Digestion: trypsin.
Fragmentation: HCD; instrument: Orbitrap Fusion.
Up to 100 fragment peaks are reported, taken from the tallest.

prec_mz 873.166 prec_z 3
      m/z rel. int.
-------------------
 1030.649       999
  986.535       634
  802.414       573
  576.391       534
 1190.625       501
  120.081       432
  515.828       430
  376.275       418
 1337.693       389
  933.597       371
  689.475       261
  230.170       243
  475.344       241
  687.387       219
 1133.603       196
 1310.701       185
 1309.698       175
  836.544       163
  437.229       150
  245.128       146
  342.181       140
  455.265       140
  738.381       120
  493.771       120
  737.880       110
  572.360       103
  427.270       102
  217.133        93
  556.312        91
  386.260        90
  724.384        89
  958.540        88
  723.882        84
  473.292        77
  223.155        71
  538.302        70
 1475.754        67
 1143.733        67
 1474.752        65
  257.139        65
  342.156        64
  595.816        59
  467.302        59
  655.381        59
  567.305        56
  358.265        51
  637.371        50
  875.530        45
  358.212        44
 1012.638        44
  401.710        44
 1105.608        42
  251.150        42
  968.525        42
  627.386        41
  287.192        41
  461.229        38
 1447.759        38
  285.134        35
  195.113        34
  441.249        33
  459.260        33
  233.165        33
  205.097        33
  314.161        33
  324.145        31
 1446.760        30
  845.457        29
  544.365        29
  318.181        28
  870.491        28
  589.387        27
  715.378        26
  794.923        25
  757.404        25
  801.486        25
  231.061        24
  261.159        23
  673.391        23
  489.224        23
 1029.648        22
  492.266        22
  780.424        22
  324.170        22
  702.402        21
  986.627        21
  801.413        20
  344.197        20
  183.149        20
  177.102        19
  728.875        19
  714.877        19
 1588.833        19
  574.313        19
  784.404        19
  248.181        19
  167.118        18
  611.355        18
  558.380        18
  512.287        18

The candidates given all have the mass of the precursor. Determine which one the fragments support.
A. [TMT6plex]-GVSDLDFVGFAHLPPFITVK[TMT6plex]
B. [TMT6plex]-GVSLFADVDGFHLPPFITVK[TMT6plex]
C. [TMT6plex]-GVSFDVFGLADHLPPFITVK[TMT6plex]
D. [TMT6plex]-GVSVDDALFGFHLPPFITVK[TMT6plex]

Option D.

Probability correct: 0.99
What each peak is: 120.08 imm. F, 167.12 internal PP-CO, 177.10 internal FG-CO, 195.11 internal PP, 205.10 internal FG, 217.13 internal PF-CO, 223.16 internal HL-CO, 230.17 whole tag, 231.06 internal DD, 233.17 internal LF-CO, 245.13 internal PF, 251.15 internal HL, 257.14 internal FH-CO, 261.16 internal LF, 285.13 internal FH, 287.19 b1, 318.18 internal LFG, 342.16 internal GFH, 342.18 internal PPF, 358.21 internal PFI, 358.27 a2, 376.28 y1, 386.26 b2, 455.27 internal LPPF, 459.26 internal PFIT, 467.30 y6²⁺, 473.29 b3, 475.34 y2, 489.22 internal FGFH, 515.83 y7²⁺, 544.37 a4, 556.31 internal PPFIT, 558.38 y3-H2O, 572.36 b4, 576.39 y3, 655.38 internal PPFITV, 687.39 b5, 689.48 y4, 728.88 b12-H2O²⁺, 737.88 b12²⁺, 738.38 b12²⁺ M+1, 784.40 b6-H2O, 802.41 b6, 836.54 y5, 933.60 y6, 958.54 a8, 968.53 b8-H2O, 986.54 b8, 1012.64 y7-H2O, 1030.65 y7, 1105.61 a9, 1133.60 b9, 1143.73 y8, 1190.63 b10, 1309.70 a11, 1310.70 a11 M+1, 1337.69 b11, 1446.76 a12, 1447.76 a12 M+1, 1474.75 b12, 1475.75 b12 M+1